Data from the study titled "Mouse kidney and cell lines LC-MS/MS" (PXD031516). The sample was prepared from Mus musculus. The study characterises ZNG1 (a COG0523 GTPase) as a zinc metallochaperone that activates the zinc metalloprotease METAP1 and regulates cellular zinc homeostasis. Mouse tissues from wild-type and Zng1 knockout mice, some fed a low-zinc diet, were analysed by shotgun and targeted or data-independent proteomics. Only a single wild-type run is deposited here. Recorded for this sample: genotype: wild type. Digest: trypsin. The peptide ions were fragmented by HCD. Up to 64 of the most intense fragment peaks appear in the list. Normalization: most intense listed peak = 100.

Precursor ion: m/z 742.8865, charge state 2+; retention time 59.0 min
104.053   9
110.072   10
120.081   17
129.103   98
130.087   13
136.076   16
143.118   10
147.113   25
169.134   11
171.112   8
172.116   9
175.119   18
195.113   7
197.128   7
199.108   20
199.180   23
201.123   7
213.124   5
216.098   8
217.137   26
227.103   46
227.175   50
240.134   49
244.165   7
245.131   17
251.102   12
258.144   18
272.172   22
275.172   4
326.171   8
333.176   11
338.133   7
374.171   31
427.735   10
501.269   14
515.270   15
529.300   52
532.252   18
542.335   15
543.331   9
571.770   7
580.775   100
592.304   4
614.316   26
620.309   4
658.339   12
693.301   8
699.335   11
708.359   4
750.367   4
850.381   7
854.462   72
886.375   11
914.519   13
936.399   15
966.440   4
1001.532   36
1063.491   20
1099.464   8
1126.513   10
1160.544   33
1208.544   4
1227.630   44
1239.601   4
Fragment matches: 147.113 y1 | 333.176 y3 | 529.300 y5 | 658.339 y6 | 854.462 y8 | 427.735 y8(2+) | 1001.532 y9 | 501.269 y9(2+) | 1227.630 y11 | 614.316 y11(2+) | 258.144 b2 | 129.103 y1-H2O | 130.087 y1-NH3 | 240.134 b2-H2O | 326.171 int(PVE) | 374.171 int(PEF) | 699.335 int(PEFPVE) | 120.081 imm(F)
Interpretation: KEPEFPVEPVGEK
Estimated probability: 99%
PTMs: none
Chemical formula: C68H105N15O22
Calculated mass: 1483.7559 Da
Precursor error: +1.7 ppm
Explained intensity: 45%
Bond coverage: 7 of 12
From protein: Rho-associated protein kinase 2 (Rock2, P70336)
Residues: 1240-1252
Order taken from the database: K1-E2, P3-E4, P6-V7, P9-V10, G11-E12
Probably co-isolated: ILVPPTDTSGTEQK/2 at m/z 743.40, with 227.175 b2 | 275.172 y2 | 750.367 y7 | 966.440 y9 | 1063.491 y10 | 1160.544 y11